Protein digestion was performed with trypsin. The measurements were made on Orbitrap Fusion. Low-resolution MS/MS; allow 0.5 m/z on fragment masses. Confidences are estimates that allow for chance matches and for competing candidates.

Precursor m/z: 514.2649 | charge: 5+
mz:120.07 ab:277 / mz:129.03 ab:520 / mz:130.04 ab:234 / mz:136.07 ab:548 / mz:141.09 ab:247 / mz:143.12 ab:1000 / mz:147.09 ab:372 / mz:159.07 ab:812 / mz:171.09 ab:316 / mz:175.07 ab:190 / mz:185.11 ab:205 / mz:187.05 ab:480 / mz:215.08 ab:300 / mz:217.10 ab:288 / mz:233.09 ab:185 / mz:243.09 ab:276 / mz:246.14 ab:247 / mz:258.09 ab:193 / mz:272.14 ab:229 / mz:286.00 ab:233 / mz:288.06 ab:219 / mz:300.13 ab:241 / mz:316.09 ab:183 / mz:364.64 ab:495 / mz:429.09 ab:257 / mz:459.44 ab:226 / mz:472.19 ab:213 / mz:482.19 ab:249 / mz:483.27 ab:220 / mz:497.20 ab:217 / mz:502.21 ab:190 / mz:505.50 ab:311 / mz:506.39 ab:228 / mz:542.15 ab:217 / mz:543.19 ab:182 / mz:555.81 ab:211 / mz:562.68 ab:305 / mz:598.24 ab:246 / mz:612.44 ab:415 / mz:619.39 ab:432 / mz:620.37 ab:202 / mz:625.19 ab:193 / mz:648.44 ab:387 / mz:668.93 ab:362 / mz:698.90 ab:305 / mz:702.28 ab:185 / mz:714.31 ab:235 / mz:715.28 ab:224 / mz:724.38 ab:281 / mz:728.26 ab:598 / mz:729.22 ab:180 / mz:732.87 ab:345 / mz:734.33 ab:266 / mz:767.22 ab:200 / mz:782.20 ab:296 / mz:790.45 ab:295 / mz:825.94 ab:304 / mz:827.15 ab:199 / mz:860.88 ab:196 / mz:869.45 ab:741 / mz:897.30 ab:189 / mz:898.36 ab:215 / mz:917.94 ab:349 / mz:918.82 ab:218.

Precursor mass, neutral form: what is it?
2566.288 Da, found by subtracting 1.00728 from the m/z and multiplying the difference by 5.

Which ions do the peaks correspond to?
175.07 -> y1 | 619.39 -> y9(2+) | 668.93 -> y10(2+) | 732.87 -> y11(2+) | 790.45 -> y12(2+) | 825.94 -> y13(2+) | 869.45 -> y14(2+) | 917.94 -> y15(2+) | 612.44 -> y15(3+) | 171.09 -> b2 | 258.09 -> b3 | 143.12 -> a2 | 136.07 -> imm. Y

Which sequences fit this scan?
GISVSTSTPSADQVLNHLEHYRR 0.99

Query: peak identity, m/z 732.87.
The ion y11(2+) gives the peak at m/z 732.87; it corresponds to the last 11 residues (QVLNHLEHYRR), charge 2+.

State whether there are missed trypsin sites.
1, after R22.